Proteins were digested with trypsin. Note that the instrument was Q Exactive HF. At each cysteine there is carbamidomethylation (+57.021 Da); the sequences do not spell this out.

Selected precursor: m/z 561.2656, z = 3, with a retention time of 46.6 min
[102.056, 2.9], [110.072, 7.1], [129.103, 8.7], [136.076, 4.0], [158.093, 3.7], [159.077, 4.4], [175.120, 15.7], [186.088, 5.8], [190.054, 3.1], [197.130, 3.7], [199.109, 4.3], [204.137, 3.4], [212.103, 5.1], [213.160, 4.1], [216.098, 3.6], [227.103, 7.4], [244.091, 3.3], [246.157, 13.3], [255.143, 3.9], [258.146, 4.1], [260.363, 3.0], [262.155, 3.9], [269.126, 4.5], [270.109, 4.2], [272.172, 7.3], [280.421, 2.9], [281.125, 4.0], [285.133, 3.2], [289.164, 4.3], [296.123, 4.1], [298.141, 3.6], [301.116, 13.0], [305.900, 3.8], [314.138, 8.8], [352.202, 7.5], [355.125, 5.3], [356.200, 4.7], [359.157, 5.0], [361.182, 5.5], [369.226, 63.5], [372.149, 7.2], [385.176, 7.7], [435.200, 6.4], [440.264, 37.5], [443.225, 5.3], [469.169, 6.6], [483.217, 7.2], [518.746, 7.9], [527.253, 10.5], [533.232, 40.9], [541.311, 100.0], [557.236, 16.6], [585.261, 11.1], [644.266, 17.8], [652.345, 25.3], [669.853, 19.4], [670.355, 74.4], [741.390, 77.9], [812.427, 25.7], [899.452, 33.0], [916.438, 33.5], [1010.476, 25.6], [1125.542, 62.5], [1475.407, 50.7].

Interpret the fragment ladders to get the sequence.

The precursor ion (m/z 561.2656, charge 3+) has a neutral mass of 1680.775 Da.

Take water plus a proton (19.018) as the start and read the y series from the C-terminus:
y1 175.120: +156.102 = R
y2 272.172: +97.052 = P
y3 369.226: +97.054 = P
y4 440.264: +71.038 = A
y5 541.311: +101.047 = T
y6 670.355: +129.044 = E
y7 741.390: +71.035 = A
y8 812.427: +71.037 = A
y9 899.452: +87.025 = S
y11 1125.542: +226.090 = possibly E + P
Intact peptide (MH+) less the final y ion: 556.24 = an unresolved gap

b-ion series, N-terminus onward, starting at 1.007 (a proton):
b2 186.088: +185.081 = possibly A + N, or G + Q
b3 301.116: +115.028 = D
b4 372.149: +71.033 = A
b6 557.236: +185.087 = possibly A + N, or G + Q

Sequence with mass gaps: [185.081 Da]DA[185.087 Da][226.090 Da]SAAETAPPR.

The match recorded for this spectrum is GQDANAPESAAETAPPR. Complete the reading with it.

- GQ: calculated 185.080, observed 185.081
- NA: calculated 185.080, observed 185.087
- PE: calculated 226.095, observed 226.090
Calculated mass 1680.770 Da; observed 1680.775 Da.

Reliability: 0.99
Ion assignments:
102.06  imm E
158.09  a2
159.08  int(SA)
175.12  y1
186.09  b2
199.11  int(PE-CO)
227.10  int(PE)
255.14  y2-NH3
262.16  y5-H2O++
272.17  y2
296.12  int(PES-H2O)
298.14  int(APE)
301.12  b3
314.14  int(PES)
352.20  y3-NH3
355.13  b4-NH3
359.16  int(ESAA)
369.23  y3
372.15  b4
385.18  int(APES)
440.26  y4
469.17  b5-NH3
541.31  y5
557.24  b6
652.35  y6-H2O
670.36  y6
741.39  y7
812.43  y8
899.45  y9
1125.54  y11